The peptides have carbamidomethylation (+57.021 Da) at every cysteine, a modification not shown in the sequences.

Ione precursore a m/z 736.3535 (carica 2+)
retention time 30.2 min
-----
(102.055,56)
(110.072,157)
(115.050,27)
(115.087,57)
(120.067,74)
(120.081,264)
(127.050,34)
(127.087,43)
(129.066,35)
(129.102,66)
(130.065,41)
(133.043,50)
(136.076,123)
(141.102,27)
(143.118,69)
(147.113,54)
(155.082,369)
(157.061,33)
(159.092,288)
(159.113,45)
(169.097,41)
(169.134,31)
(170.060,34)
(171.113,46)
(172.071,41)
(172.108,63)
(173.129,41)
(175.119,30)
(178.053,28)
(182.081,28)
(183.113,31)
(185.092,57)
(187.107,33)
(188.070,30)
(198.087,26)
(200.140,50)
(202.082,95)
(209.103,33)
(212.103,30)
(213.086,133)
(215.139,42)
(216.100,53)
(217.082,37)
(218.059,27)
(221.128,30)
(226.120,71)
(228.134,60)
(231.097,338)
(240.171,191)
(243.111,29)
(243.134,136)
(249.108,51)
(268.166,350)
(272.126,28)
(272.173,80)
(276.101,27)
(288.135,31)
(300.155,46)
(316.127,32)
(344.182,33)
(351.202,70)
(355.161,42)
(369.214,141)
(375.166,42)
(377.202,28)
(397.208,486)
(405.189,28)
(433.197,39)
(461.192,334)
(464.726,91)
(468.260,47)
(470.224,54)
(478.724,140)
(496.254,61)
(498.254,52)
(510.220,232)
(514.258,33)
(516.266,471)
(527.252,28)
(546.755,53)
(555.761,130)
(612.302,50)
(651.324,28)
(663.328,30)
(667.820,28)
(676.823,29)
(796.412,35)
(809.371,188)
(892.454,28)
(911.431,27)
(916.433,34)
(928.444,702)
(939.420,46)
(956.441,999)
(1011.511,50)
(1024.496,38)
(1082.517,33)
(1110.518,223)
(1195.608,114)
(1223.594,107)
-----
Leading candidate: CGSRPPPGFPGLET
Chance of being right: 99%
Other contenders: none
Mods: only the fixed ones; Intensity explained: 58%; Cleavages seen: 8 of 13; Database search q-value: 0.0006; Protein: Multifunctional protein CAD (CAD, P27708); Location: 1696-1709; Protein's organism: Homo sapiens; Neutral mass: 1470.692 Da; Cleavage: one end was not made by the enzyme
Peak annotations: 956.441 = b9; 928.444 = a9; 397.208 = int. PGLE; 516.266 = y5; 268.166 = int. PGL; 231.097 = y2-H2O; 461.192 = b4; 120.081 = F immonium; 1110.518 = b11; 809.371 = b8; 478.724 = b9++; 555.761 = b11++; 1195.608 = a12; 1223.594 = b12; 120.067 = y1; 496.254 = int. PPPGF; 102.055 = y1-H2O; 546.755 = b11-H2O++; 498.254 = y5-H2O; 249.108 = y2; 133.043 = a1; 612.302 = b12++; 1011.511 = y10; 939.420 = b9-NH3; 300.155 = int. GLE; 433.197 = a4; 344.182 = y3-H2O; 1082.517 = a11; 663.328 = y6; 676.823 = b13++; 667.820 = b13-H2O++; 405.189 = b8++; 527.252 = b10++; 218.059 = b2

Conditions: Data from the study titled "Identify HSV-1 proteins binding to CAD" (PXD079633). Origin (species): Homo sapiens. Digested with trypsin. Mass spectrometer Q Exactive, fragmentation HCD.